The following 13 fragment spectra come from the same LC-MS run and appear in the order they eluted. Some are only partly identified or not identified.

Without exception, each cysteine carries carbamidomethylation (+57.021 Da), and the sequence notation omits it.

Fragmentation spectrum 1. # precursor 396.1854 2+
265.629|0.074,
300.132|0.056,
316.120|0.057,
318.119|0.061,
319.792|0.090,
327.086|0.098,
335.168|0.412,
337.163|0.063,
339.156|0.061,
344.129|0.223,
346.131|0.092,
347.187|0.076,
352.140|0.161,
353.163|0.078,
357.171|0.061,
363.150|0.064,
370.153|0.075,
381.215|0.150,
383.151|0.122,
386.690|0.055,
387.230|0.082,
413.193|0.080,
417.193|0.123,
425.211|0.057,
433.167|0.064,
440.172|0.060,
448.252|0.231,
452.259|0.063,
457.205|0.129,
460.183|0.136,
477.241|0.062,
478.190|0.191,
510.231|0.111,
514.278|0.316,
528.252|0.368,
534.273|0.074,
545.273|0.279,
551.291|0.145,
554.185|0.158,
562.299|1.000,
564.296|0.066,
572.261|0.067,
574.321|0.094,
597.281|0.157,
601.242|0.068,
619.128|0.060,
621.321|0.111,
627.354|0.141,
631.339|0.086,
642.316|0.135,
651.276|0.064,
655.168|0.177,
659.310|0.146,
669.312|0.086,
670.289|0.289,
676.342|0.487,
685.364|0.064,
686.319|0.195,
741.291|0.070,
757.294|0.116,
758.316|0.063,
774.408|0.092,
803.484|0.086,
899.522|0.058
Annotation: a3 = 316.120 | b4-NH3 = 440.172 | y4 = 448.252 | b4 = 457.205 | y5-NH3 = 545.273 | y5 = 562.299 | y6-NH3 = 659.310 | y6 = 676.342
Sequence: DNNLMGK
Posterior probability: 70%

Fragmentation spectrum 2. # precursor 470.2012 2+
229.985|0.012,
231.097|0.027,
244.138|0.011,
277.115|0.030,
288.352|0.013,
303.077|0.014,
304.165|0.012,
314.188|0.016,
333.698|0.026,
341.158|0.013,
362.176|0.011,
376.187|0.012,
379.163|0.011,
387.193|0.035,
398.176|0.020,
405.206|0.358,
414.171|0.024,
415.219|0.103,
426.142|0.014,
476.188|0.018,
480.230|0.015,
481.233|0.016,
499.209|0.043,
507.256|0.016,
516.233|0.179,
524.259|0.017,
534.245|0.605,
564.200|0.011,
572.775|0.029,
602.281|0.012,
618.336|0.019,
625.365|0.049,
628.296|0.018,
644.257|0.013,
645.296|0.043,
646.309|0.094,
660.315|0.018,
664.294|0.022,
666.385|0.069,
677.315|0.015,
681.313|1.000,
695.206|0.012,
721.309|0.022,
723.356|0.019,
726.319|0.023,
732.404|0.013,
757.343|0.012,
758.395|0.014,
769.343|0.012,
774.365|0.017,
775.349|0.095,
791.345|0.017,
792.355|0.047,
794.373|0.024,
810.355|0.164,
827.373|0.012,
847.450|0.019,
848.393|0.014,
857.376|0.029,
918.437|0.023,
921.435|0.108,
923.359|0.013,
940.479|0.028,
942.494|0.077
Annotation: a2 = 231.097 | internal-EF = 277.115 | y5++ = 341.158 | y3-H2O = 387.193 | y3 = 405.206 | y4-H2O = 516.233 | y4 = 534.245 | y5-NH3 = 664.294 | y5 = 681.313 | y6-H2O = 792.355 | y6 = 810.355
Sequence: EEFETER
Posterior probability: 95%
Cleavages seen: 4 of 6 | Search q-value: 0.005 | Stretches of unproven order: T5-R7

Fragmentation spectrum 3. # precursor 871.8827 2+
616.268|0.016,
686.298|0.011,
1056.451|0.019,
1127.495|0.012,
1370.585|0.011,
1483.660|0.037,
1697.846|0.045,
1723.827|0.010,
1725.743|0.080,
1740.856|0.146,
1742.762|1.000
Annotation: none
Sequence: none found

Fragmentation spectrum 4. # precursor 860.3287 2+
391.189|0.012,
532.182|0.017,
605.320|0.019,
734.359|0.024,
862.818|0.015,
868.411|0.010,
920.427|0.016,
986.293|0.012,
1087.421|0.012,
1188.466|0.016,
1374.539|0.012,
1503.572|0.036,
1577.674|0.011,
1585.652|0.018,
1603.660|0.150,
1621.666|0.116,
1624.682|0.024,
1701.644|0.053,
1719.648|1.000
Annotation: none
Sequence: no reliable match

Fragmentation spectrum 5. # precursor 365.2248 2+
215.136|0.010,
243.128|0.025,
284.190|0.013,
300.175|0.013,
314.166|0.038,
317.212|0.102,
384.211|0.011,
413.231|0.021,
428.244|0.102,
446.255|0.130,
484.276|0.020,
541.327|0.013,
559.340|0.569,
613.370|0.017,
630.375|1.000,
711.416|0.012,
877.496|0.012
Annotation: y3 = 317.212 | y4-H2O = 428.244 | y4 = 446.255 | y5-H2O = 541.327 | y5 = 559.340 | y6 = 630.375
Sequence: VALELGK
Posterior probability: 80%

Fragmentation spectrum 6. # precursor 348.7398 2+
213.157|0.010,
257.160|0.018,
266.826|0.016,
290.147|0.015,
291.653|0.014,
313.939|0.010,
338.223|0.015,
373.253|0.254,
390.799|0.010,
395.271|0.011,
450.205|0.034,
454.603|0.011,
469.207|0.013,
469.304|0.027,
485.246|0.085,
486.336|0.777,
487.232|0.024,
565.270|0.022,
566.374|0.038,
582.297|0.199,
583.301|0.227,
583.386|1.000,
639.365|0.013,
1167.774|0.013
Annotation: none
Sequence: no reliable match

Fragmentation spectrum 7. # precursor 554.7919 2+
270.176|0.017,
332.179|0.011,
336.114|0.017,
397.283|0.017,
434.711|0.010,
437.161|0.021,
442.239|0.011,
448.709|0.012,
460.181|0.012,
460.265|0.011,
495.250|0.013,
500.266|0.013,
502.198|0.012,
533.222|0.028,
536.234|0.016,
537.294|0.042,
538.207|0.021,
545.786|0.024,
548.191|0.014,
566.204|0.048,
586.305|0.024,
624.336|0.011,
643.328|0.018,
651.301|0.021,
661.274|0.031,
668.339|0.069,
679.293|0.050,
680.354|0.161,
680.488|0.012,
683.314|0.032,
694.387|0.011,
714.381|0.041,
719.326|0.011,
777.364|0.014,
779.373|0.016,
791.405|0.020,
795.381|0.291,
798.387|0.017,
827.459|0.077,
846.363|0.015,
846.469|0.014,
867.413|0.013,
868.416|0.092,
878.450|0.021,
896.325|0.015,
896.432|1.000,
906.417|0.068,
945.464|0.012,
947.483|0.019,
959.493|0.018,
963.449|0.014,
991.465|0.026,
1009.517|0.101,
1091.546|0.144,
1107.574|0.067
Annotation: p-H2O++ = 545.786 | y6 = 680.354 | y7-H2O = 777.364 | y7 = 795.381 | y8 = 896.432 | y9 = 1009.517
Sequence: VITDGYEIAK
Posterior probability: 75%

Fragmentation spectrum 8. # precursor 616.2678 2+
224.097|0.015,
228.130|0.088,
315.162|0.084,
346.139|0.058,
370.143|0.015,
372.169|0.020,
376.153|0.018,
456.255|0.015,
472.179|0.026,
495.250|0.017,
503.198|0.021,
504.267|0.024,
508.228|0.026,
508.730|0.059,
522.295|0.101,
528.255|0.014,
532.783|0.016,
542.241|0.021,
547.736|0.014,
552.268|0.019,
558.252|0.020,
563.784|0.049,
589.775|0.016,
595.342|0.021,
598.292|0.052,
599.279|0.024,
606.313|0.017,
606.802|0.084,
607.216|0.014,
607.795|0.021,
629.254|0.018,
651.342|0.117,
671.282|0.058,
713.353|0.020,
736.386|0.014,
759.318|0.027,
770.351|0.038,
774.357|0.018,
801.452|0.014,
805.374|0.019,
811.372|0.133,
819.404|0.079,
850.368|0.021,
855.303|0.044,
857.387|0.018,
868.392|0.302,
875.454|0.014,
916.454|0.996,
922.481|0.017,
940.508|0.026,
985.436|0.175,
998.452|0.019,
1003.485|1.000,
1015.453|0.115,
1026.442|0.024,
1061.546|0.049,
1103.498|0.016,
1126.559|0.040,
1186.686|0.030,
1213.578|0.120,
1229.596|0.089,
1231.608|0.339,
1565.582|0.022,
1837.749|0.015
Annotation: b3-H2O = 346.139 | y8++ = 508.228 | y4 = 522.295 | y5 = 651.342 | y6 = 811.372 | y7-H2O = 850.368 | b7-H2O = 855.303 | y7 = 868.392 | y8-NH3 = 998.452 | y8 = 1015.453
Sequence: ESFGCEYLAR
Posterior probability: 95%
Cleavages seen: 5 of 9 | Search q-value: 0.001 | Stretches of unproven order: E1-S2, Y7-R10

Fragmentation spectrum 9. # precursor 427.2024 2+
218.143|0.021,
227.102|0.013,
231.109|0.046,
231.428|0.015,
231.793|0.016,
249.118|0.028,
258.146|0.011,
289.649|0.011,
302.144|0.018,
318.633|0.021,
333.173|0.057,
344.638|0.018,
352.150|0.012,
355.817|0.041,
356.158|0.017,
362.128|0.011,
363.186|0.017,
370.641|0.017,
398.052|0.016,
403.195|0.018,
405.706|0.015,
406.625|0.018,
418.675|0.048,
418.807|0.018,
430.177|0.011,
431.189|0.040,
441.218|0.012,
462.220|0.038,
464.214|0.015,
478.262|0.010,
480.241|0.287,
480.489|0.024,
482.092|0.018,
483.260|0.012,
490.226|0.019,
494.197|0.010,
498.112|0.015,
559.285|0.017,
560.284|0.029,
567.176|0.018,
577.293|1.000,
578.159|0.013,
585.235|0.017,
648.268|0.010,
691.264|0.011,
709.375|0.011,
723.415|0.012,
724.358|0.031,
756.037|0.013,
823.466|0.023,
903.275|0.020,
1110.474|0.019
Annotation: y2-H2O = 258.146 | y3 = 333.173 | b3-H2O = 356.158 | internal-PFGE = 431.189 | y4 = 480.241 | y5-H2O = 559.285 | y5 = 577.293 | y6 = 724.358
Sequence: EFPFGEK
Posterior probability: 75%

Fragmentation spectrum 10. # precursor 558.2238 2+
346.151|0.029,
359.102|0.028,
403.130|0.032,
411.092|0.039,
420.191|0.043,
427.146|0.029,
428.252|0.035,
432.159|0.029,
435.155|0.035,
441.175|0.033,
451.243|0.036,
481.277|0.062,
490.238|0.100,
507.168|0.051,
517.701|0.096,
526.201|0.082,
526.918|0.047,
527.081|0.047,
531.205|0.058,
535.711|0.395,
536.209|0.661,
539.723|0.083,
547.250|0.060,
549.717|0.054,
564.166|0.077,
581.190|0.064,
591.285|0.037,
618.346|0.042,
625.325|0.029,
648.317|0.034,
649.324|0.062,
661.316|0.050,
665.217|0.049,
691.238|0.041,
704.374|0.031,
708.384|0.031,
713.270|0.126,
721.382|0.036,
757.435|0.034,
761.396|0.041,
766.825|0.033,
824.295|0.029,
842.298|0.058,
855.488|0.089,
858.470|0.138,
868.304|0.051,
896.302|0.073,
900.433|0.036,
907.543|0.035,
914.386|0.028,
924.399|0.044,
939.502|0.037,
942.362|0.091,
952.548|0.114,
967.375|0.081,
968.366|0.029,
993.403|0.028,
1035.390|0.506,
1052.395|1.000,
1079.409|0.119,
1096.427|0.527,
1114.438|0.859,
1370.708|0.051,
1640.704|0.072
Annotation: none
Sequence: not identified

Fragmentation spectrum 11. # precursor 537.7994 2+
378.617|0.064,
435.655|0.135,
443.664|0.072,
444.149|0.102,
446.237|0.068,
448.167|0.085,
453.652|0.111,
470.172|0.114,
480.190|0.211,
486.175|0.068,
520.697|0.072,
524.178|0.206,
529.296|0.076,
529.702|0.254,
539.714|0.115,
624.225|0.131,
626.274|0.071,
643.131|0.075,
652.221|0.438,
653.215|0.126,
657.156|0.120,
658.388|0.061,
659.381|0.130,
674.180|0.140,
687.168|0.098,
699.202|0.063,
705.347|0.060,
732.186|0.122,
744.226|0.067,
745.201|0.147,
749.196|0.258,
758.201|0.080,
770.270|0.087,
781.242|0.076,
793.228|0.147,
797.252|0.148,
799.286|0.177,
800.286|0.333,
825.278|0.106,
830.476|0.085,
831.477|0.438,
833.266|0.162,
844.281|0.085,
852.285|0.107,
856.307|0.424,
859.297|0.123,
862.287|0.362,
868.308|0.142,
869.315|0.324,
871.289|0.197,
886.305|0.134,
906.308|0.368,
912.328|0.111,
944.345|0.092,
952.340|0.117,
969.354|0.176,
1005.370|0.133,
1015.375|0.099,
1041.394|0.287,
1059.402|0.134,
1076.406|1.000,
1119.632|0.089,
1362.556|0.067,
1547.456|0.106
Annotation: y4 = 446.237 | p-NH3++ = 529.296 | y6 = 658.388 | y8 = 830.476
Sequence: LMTAVLPAMK
Posterior probability: 40%

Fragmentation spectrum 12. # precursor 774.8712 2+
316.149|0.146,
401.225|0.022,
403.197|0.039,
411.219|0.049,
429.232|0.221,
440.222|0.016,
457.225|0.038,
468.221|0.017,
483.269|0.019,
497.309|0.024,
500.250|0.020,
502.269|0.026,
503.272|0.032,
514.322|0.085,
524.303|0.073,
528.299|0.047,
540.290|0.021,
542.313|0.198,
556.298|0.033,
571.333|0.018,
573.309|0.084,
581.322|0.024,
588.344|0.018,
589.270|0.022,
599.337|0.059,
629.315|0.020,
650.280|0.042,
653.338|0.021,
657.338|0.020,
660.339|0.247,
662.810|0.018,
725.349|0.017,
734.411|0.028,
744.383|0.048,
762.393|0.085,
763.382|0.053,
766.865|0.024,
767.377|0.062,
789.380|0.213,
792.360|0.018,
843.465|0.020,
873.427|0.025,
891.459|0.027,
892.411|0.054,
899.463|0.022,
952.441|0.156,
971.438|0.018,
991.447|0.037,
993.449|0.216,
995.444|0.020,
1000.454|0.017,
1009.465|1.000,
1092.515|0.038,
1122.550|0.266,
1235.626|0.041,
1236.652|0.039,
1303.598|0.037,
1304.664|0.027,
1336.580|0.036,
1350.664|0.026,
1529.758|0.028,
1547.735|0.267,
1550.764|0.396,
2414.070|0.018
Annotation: b4-H2O = 411.219 | b4 = 429.232 | a5 = 514.322 | b5-H2O = 524.303 | b5 = 542.313 | y5 = 650.280 | b6 = 657.338 | y7 = 892.411 | b8 = 899.463 | y11-NH3 = 1303.598
Sequence: DLVTIDEIMDQEK
Posterior probability: 70%

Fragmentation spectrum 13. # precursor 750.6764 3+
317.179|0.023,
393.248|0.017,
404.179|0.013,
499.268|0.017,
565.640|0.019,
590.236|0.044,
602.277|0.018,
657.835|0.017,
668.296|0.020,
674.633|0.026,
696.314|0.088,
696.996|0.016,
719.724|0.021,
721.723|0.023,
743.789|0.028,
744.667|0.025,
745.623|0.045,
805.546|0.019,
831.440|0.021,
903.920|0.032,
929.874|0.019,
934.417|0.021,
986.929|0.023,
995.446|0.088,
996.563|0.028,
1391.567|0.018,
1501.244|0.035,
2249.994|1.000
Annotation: y3 = 393.248 | y5 = 668.296 | y17+++ = 696.314 | p-H2O+++ = 744.667 | y7 = 934.417 | y16-NH3++ = 986.929 | y16++ = 995.446 | y11 = 1391.567 | p = 2249.994
Sequence: YPWGIIEVDNEEHCDFVK
Posterior probability: 85%
Cleavages seen: 6 of 17 | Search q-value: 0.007 | Stretches of unproven order: W3-E7, V8-E11, E12-H13, C14-D15, F16-K18

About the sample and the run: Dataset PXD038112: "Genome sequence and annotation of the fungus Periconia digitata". Taxonomy: Periconia digitata. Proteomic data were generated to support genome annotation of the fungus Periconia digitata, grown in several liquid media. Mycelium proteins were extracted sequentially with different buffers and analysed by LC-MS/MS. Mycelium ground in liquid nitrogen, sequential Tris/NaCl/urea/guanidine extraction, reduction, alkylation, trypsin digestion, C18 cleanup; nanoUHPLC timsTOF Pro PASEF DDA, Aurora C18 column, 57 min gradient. Sample conditions: strain: Y3 (CNCM I-4278); material: mycelium. Cleavage enzyme: trypsin. The instrument was timsTOF Pro.